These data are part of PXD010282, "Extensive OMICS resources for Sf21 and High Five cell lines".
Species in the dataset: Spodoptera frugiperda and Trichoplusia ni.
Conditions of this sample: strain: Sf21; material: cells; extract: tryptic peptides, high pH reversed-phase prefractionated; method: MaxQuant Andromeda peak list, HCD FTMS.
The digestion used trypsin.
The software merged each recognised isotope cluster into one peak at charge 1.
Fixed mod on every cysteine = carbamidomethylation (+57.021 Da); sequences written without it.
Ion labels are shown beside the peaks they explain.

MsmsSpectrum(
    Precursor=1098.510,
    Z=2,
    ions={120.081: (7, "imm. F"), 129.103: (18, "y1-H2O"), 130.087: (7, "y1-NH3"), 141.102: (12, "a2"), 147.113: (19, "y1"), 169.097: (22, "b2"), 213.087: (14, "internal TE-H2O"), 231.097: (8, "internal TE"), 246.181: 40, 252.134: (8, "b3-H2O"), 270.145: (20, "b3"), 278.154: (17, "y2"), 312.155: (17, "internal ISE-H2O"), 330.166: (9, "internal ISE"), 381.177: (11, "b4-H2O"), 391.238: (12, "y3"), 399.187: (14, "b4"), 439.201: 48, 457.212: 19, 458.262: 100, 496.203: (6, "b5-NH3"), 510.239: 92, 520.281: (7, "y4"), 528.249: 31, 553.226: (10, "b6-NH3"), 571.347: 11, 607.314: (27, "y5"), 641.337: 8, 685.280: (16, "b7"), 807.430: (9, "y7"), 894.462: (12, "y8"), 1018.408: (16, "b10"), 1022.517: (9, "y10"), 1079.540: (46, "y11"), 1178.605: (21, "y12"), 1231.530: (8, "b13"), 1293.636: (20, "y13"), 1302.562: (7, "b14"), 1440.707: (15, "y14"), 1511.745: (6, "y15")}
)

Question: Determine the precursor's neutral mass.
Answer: It comes to 2195.005 Da, via (m/z − 1.00728) × 2.

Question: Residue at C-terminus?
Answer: Lysine [K].

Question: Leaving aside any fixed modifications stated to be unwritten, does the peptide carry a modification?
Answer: None.

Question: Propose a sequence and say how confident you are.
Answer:
1) PATENGDAFDVGGASSISELMK: 0.99

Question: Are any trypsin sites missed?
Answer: Missed cleavages: none.

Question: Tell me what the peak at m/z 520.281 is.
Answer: That's y4 at m/z 520.281, in other words the last 4 residues (ELMK), charge 1+.